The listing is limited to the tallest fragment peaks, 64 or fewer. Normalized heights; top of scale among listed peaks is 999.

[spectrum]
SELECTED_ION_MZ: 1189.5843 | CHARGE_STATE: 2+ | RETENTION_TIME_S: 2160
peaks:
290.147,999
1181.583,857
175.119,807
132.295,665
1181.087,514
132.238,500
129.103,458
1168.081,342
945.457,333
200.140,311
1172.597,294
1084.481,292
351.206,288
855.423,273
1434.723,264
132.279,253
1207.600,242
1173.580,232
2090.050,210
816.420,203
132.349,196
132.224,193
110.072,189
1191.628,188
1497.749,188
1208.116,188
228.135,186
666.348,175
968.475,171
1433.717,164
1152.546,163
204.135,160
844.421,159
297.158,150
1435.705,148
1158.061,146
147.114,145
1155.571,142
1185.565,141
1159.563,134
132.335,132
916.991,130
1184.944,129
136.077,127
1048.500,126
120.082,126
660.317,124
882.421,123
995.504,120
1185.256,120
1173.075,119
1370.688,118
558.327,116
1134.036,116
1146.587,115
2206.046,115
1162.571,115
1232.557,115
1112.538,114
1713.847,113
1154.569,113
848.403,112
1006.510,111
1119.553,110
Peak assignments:
y1 175.119
y2 290.147
y8 816.420
y11 1173.580
b13 1433.717
y11-H2O 1155.571
precursor-NH3++ 1181.087
F immonium 120.082
precursor-NH3++ isotope 1181.583
b13 isotope 1434.723
Ranked matches:
1. AASITPEFMTRLDEAGIAVDDR	low, 60%

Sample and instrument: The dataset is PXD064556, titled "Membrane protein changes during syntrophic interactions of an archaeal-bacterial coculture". The study's record names Nitratidesulfovibrio vulgaris str. Hildenborough and Methanococcus maripaludis S2. The protein sample was treated with trypsin for digestion. Instrument: Orbitrap Exploris 480 (fragmentation by HCD).